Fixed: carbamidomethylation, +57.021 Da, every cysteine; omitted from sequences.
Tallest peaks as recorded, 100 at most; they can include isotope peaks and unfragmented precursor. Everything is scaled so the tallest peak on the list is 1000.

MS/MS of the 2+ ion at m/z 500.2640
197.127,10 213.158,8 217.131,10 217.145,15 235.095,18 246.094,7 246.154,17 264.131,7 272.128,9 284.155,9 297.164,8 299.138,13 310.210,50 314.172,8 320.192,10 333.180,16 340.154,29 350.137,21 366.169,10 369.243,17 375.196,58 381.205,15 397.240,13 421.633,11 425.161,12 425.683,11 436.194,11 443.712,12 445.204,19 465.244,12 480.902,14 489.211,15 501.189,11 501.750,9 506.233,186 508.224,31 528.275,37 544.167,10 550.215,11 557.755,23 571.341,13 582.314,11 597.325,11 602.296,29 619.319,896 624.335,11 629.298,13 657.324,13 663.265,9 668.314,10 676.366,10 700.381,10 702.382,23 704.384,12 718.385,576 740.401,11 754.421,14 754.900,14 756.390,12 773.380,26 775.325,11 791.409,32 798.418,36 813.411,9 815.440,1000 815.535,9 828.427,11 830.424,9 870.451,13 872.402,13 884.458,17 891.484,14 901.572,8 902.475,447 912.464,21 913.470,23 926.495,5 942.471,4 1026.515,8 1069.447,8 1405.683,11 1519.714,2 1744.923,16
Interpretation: PSPVLMEAR (prob. 99%)
Modifications: none; Formula: C43H74N12O13S; Theoretical neutral mass: 998.5219 Da; Mass error: -8.4 ppm; Bonds covered: 7 of 8; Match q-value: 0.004; From protein: Acrosin (Acr, P23578); Organism: Mus musculus; Precursor neutral mass: 998.513 Da
Fragment matches: 197.127 is internal PV, 213.158 is internal VL, 246.154 is y2, 264.131 is b3-H2O, 310.210 is internal PVL, 375.196 is y3, 397.240 is internal SPVL, 489.211 is y4-NH3, 506.233 is y4, 602.296 is y5-NH3, 619.319 is y5, 700.381 is y6-H2O, 718.385 is y6, 798.418 is y7-NH3, 815.440 is y7, 884.458 is y8-H2O, 902.475 is y8

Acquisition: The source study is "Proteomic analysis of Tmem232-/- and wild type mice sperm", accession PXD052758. The specimen is from Mus musculus. The sample: material: sperm from caudal epididymis; time: 8 weeks old; multiplexed genotypes: Tmem232 knockout and wild type. Proteolytic enzyme: trypsin. MS instrument: timsTOF Pro. Fragment peaks have been charge-reduced to 1+ wherever their charge could be determined.